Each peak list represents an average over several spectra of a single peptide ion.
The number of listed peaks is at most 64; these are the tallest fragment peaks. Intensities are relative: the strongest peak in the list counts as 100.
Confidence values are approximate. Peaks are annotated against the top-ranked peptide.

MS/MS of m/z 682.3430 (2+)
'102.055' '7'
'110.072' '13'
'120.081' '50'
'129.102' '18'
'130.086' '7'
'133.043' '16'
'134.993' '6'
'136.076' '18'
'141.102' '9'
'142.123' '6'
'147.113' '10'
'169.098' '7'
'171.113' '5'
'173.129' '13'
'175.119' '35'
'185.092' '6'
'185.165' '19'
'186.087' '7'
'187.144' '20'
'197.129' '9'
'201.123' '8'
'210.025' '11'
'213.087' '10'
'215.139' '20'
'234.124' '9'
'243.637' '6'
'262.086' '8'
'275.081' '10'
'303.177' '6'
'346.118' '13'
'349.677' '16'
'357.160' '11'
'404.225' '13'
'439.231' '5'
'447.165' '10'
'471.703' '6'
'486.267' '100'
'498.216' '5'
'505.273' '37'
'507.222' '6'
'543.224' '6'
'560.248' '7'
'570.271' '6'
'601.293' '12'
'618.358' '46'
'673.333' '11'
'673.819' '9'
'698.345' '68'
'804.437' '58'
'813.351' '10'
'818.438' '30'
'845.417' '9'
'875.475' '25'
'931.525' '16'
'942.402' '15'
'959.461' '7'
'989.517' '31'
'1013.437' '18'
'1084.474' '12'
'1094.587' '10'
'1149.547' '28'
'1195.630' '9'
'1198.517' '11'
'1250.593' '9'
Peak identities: 175.119 [y1 +R]; 303.177 [y2 +Q]; 404.225 [y3 +T]; 505.273 [y4 +T]; 618.358 [y5 +L]; 804.437 [y6 +W]; 875.475 [y7 +A]; 989.517 [y8 +N]; 1149.547 [y9 +C[Carbamidomethyl]]; 1250.593 [y10 +T]; 215.139 [b2 +IT]; 560.248 [b5 +C[Carbamidomethyl]NA]; 197.129 [b2-H2O]; 357.160 [b3-H2O]; 543.224 [b5-NH3]; 187.144 [a2]; 673.333 [prec-H2O 2+]; 186.087 [int(NA)]; 262.086 [int(TC[Carbamidomethyl])]; 275.081 [int(C[Carbamidomethyl]N)]; 346.118 [int(C[Carbamidomethyl]NA)]; 447.165 [int(TC[Carbamidomethyl]NA)]; 133.043 [imm C(cam)]
Hits: {"ITC[Carbamidomethyl]NAWLTTQR": 0.99}
Elemental formula: C58H94N18O18S
Calculated monoisotopic mass: 1362.6714 Da
Backbone bonds with an ion: 10 of 10
Residues the ladder does not order: none

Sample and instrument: The sample under study is from Escherichia coli. The peptide ions were fragmented by HCD.